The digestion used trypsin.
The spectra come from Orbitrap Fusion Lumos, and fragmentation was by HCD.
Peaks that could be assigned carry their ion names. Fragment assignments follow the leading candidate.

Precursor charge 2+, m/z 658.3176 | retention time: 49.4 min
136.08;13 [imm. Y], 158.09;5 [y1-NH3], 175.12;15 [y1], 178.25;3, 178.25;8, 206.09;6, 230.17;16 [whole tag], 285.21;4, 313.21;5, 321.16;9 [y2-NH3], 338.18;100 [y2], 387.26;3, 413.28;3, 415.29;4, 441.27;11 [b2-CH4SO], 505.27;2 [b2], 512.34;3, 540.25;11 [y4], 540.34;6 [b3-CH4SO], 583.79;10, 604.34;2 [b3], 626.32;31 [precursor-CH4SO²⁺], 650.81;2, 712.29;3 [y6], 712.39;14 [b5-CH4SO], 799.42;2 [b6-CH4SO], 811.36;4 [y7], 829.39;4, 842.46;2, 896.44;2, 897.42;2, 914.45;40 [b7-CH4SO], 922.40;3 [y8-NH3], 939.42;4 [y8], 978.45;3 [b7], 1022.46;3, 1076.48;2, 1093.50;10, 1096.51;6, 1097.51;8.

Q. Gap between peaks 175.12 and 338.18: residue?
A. The two peaks differ by 163.06; this matches tyrosine (Y), residue mass 163.06.

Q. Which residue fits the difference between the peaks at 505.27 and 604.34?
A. Peak-to-peak difference 99.07; matches valine (V), residue mass 99.07.

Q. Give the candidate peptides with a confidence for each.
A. {"[TMT6plex]-M[Oxidation]QVGDSDYR": 0.99}

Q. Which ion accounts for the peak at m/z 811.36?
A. m/z 811.36 is identified as y7, representing the last 7 residues (VGDSDYR), charge 1+.

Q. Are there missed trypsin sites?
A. No missed cleavages.

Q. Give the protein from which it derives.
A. Uncharacterized protein (Dhaf_0628, B8FV48), residues 185 to 193.